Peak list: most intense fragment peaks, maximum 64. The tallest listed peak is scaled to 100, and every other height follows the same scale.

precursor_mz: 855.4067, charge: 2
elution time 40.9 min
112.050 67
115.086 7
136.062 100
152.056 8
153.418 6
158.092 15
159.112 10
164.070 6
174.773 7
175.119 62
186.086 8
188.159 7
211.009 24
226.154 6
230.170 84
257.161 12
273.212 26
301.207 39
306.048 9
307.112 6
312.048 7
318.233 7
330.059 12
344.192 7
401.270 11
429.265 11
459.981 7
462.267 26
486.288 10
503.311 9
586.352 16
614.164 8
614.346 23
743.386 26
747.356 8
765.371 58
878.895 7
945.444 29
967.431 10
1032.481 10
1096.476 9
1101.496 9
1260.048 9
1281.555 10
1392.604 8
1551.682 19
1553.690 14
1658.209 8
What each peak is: y1-NH3 (158.092) | y1 (175.119) | internal-QG (186.086) | whole tag (230.170) | y2-NH3 (257.161) | a1 (273.212) | b1 (301.207) | y3-NH3 (344.192) | a2 (401.270) | b2 (429.265) | y4 (462.267) | b3 (486.288) | a4 (586.352) | b4 (614.346) | b5 (743.386) | y7-H2O (747.356) | y7 (765.371) | b7 (945.444) | y9 (967.431) | b8 (1032.481) | y10 (1096.476) | b9-H2O (1101.496) | y12 (1281.555)
First choice: (tmt)-AQGQESDSSETSVR (99%)
Modifications: a TMT 6/10/11-plex tag on the N-terminus
Molecular formula: C64[13C]4H113N20[15N]O30
Monoisotopic mass: 1708.8067 Da
Intensity explained: 58%
Bonds covered: 9 of 13
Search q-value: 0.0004
From protein: Histone-lysine N-methyltransferase 2A (KMT2A, Q03164)
Protein positions: 1051-1064
Taxon: Homo sapiens
Observed mass: 1708.799 Da
Residues whose order the peaks leave open: S6-D7, S9-E10, T11-V13

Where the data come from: The biological material was derived from Homo sapiens. Sample conditions: strain: MIA PaCa-2; material: cells. Proteins were subjected to digestion with trypsin. Measurements were performed with Q Exactive as the instrument.